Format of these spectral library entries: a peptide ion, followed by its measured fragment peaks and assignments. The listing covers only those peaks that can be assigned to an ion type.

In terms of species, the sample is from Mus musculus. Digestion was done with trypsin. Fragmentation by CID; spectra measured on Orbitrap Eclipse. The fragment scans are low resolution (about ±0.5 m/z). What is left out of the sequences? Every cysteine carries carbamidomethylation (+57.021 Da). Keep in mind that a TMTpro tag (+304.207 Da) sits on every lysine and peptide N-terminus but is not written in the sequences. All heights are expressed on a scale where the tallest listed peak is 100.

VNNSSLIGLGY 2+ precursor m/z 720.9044
239.19 | 6 "y2",
352.34 | 7 "y3",
391.38 | 8 "y4-H2O",
404.40 | 10 "b1",
409.32 | 31 "y4",
522.53 | 19 "y5",
632.62 | 5 "b3",
711.99 | 25 "p-H2O^2",
788.55 | 3 "b5-H2O",
806.59 | 9 "b5",
919.69 | 36 "b6",
1032.85 | 100 "b7",
1037.58 | 6 "y10",
1089.73 | 31 "b8"
Probability: 0.99

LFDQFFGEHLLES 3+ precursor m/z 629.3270
235.06 | 4 "y2",
457.38 | 2 "y8-H2O^2",
594.67 | 25 "y10-H2O^2 or b12^3",
680.71 | 3 "b3",
766.45 | 3 "y7-H2O",
767.46 | 2 "y7-H2O iso1",
769.99 | 7 "b10^2",
784.39 | 2 "y7",
785.59 | 1 "y7 iso1",
808.62 | 6 "b4",
809.55 | 3 "b4 iso1",
826.92 | 100 "b11^2",
891.39 | 52 "b12^2",
913.54 | 3 "y8-H2O",
914.59 | 2 "y8-H2O iso1",
931.59 | 2 "y8",
955.66 | 4 "b5",
956.69 | 2 "b5 iso1"
Probability: 0.99

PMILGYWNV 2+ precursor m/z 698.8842
418.34 | 17 "y3",
533.31 | 5 "b2",
618.64 | 5 "a3",
638.39 | 9 "y5",
646.43 | 25 "b3",
689.97 | 54 "p-H2O^2",
751.50 | 9 "y6",
759.69 | 21 "b4",
816.72 | 29 "b5",
979.72 | 100 "b6",
980.88 | 8 "b6 iso1",
1165.77 | 49 "b7"
Probability: 0.99

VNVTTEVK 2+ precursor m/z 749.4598
376.28 | 12 "a1",
404.40 | 43 "b1",
451.41 | 47 "y1",
518.53 | 23 "b2",
550.56 | 35 "y2",
589.48 | 8 "a3",
617.57 | 42 "b3",
661.63 | 5 "y3-H2O",
679.57 | 21 "y3",
718.63 | 26 "b4",
740.77 | 60 "p-H2O^2",
780.66 | 30 "y4",
819.66 | 11 "b5",
881.71 | 62 "y5",
882.57 | 5 "y5 iso1",
930.65 | 10 "b6-H2O",
948.64 | 44 "b6",
980.73 | 19 "y6",
1047.66 | 53 "b7",
1094.70 | 100 "y7",
1095.55 | 5 "y7 iso1"
Probability: 0.99

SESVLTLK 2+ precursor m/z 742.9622
451.43 | 100 "y1",
521.33 | 28 "b2",
564.53 | 51 "y2",
608.50 | 26 "b3",
665.71 | 76 "y3",
707.57 | 54 "b4",
734.17 | 75 "p-H2O^2",
778.63 | 43 "y4",
820.61 | 78 "b5",
877.85 | 30 "y5",
921.60 | 54 "b6",
964.72 | 38 "y6",
1034.63 | 44 "b7",
1035.82 | 21 "b7 iso1",
1093.81 | 23 "y7"
Probability: 0.99